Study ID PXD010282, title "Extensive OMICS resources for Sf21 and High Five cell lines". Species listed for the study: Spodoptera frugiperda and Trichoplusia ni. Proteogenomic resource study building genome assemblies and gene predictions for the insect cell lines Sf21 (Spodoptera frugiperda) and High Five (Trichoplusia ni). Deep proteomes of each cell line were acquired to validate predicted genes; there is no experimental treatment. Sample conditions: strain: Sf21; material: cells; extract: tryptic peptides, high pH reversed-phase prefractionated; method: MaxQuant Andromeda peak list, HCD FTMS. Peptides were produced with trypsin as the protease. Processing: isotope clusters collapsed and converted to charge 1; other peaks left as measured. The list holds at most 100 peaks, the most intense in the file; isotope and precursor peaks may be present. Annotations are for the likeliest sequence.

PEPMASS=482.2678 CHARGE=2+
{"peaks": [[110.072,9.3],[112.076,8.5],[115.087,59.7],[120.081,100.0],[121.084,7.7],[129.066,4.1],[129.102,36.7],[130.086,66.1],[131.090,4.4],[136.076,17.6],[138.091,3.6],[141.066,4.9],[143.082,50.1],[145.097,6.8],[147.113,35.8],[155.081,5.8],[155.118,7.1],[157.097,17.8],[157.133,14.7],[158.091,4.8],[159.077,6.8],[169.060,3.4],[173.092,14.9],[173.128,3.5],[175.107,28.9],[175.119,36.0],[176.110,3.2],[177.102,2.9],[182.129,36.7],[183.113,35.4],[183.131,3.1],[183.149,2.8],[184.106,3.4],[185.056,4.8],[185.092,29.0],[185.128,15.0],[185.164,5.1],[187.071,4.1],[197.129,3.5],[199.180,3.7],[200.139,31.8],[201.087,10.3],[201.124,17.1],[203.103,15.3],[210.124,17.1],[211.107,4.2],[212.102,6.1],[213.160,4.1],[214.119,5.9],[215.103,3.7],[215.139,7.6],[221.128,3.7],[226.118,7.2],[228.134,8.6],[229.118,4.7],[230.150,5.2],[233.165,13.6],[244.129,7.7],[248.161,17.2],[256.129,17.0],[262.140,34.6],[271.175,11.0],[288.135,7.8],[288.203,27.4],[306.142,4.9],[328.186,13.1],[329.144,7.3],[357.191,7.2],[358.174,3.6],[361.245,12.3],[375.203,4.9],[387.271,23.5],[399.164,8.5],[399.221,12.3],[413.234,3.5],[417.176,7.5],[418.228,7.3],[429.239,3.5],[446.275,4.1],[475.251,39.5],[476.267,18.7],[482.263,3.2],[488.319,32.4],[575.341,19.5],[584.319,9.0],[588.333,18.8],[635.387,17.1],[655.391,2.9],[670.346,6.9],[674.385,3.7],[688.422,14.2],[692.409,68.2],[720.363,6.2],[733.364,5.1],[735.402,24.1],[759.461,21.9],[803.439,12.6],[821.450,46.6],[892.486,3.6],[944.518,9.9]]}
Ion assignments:
- 120.081: imm(F)
- 692.409: y6
- 115.087: a2
- 143.082: b2
- 821.450: y7
- 175.119: y1
- 488.319: y4
- 288.203: y2
- 387.271: y3
- 635.387: y5
- 803.439: y7-H2O
- 271.175: y2-NH3
- 288.135: int. GFT-H2O
- 244.129: a3
- 121.084: imm(F) iso1
- 329.144: b4
- 306.142: int. GFT
- 158.091: y1-NH3
- 892.486: y8
- 482.263: precursor++
Plausible peptides:
* AAEGFTVIR (confidence 99%)
Modified residues: none | Chemical formula: C43H70N12O13 | Monoisotopic mass: 962.5185 Da | Precursor mass error: +2.6 ppm | Bond coverage: 8 of 8 | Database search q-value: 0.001 | Measured neutral mass: 962.521 Da | Order not shown by the fragments: none